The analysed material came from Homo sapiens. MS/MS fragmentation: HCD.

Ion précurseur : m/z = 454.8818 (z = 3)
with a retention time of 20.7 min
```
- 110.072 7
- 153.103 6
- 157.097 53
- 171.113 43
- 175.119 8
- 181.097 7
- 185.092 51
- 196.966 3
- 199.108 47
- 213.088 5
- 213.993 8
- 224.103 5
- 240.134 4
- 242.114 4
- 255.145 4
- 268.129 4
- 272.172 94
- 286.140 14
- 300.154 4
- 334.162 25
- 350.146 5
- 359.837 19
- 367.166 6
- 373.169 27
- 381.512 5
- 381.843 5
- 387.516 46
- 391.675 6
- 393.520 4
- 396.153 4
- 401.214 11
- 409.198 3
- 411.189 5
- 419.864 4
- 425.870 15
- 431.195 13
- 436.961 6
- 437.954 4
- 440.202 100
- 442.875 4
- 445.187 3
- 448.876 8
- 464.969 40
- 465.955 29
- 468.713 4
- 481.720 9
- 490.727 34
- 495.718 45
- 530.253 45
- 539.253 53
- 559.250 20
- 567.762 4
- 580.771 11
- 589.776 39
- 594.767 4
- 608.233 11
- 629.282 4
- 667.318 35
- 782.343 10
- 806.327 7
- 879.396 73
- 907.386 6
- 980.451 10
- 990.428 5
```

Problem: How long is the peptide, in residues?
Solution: Residues: 12.

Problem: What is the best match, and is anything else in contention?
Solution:
  SPTPTPDHEEPR (99%)

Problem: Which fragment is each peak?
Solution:
110.07: imm H
157.10: a_2
171.11: int. PT-28
175.12: y_1
181.10: int. PT-18
185.09: b_2
199.11: int. PT
213.09: int. PD
255.15: y_2-17
268.13: b_3-18
272.17: y_2
286.14: b_3
300.15: int. TPT
334.16: y_5^2
350.15: int. PDH
359.84: y_9^3
391.68: y_6^2
393.52: y_10^3
396.15: int. HEE
401.21: y_3
411.19: int. PTPD
425.87: y_11^3
431.20: y_7-18^2
440.20: y_7^2
448.88: parent-18^3
481.72: b_9^2
490.73: y_8^2
530.25: y_4
539.25: y_9^2
580.77: y_10-18^2
589.78: y_10^2
594.77: b_11^2
608.23: int. PDHEE
667.32: y_5
782.34: y_6
879.40: y_7
980.45: y_8